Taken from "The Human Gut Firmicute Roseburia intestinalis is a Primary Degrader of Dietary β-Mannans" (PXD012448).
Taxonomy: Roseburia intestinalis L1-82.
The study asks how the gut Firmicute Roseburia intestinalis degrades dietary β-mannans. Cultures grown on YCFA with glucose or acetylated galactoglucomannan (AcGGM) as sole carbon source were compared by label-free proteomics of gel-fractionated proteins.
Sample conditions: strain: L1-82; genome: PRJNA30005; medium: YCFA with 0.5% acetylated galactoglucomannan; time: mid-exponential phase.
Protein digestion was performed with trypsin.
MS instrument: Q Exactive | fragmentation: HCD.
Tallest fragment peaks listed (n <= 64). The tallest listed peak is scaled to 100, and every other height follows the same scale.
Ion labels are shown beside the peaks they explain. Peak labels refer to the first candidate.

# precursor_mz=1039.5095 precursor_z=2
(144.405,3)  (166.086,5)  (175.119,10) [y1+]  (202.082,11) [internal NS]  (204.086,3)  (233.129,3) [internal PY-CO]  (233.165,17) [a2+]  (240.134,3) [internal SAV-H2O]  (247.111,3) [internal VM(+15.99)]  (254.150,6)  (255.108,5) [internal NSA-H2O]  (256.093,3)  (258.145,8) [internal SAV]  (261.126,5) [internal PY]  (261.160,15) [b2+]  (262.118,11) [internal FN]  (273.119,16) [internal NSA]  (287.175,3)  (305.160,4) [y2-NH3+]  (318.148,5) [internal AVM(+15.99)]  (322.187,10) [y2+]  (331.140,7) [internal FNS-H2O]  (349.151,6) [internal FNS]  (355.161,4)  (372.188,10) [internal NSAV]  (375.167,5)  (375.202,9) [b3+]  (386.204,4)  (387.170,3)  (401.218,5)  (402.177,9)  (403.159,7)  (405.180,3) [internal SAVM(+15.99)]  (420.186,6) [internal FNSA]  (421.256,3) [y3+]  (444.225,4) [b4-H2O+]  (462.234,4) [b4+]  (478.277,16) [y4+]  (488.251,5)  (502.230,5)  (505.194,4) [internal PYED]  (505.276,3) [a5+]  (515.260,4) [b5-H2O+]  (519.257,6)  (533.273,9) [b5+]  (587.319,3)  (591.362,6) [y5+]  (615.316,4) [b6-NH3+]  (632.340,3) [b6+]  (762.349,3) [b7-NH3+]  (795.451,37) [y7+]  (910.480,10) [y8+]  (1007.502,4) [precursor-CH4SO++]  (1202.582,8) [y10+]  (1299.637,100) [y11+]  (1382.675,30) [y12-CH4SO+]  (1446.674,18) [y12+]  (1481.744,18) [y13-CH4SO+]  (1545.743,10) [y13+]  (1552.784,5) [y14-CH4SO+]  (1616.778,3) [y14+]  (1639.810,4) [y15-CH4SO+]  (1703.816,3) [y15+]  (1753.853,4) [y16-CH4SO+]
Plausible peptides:
1. IFNSAVM(+15.99)PYEDGFIGVFR, probability 99%
PTMs: oxidation on M7 | Chemical formula: C97H140N22O27S | Share of listed intensity explained: 86% | Backbone bonds with an ion: 14 of 17 | Observed mass: 2077.004 Da